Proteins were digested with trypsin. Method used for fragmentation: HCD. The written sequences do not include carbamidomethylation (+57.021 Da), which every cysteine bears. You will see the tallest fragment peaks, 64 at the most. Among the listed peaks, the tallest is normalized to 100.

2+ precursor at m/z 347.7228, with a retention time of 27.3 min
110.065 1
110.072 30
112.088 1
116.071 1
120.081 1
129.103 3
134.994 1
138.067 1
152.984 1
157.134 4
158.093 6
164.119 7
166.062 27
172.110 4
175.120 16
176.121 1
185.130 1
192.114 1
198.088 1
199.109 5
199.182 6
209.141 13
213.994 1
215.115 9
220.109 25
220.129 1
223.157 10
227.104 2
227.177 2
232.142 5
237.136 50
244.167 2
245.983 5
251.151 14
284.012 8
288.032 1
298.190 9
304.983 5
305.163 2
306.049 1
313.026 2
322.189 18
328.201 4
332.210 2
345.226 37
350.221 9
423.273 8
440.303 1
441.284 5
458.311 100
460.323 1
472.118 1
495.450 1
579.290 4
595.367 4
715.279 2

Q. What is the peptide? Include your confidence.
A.
- VHLLGR 99%

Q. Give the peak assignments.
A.
* 110.072 = imm. H
* 112.088 = imm. R-NH3
* 158.093 = y1-NH3
* 175.120 = y1
* 176.121 = y1 iso1
* 199.182 = internal LL-CO
* 209.141 = a2
* 215.115 = y2-NH3
* 223.157 = internal HL-CO
* 227.177 = internal LL
* 232.142 = y2
* 237.136 = b2
* 251.151 = internal HL
* 298.190 = y5^2
* 328.201 = y3-NH3
* 332.210 = b3-H2O
* 345.226 = y3
* 350.221 = b3
* 440.303 = y4-H2O
* 441.284 = y4-NH3
* 458.311 = y4
* 595.367 = y5

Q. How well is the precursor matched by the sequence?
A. Computed m/z 347.7216, giving +3.5 ppm error.

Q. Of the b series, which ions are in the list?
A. b2 and b3.

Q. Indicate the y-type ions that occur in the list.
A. y1, y2, y3, y4 and y5.